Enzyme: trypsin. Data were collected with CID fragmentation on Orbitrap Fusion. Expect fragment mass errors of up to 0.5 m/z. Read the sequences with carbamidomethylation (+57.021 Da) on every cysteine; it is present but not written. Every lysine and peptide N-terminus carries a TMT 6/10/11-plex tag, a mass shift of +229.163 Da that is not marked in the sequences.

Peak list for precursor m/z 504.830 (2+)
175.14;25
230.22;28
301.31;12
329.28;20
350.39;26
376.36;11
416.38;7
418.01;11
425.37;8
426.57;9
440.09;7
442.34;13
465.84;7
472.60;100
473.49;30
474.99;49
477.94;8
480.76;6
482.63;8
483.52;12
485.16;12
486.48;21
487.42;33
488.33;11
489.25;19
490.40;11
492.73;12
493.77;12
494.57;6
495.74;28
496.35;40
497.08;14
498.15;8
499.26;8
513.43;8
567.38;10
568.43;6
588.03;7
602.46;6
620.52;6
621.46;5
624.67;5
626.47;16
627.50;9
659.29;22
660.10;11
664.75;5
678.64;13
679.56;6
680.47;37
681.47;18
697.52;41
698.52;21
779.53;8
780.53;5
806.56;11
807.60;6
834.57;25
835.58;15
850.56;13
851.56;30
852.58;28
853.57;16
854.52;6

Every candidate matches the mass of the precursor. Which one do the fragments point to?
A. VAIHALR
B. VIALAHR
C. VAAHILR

B

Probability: 0.99
Matched peaks: 175.14 (y(1)) | 496.35 (y(4)) | 567.38 (y(5)) | 680.47 (y(6)) | 329.28 (b(1)) | 442.34 (b(2)) | 513.43 (b(3)) | 626.47 (b(4)) | 697.52 (b(5)) | 834.57 (b(6)) | 425.37 (b(2)-NH3) | 301.31 (a(1)) | 806.56 (a(6)) | 495.74 (p-H2O^2) | 681.47 (y(6) 13C) | 698.52 (b(5) 13C) | 835.58 (b(6) 13C)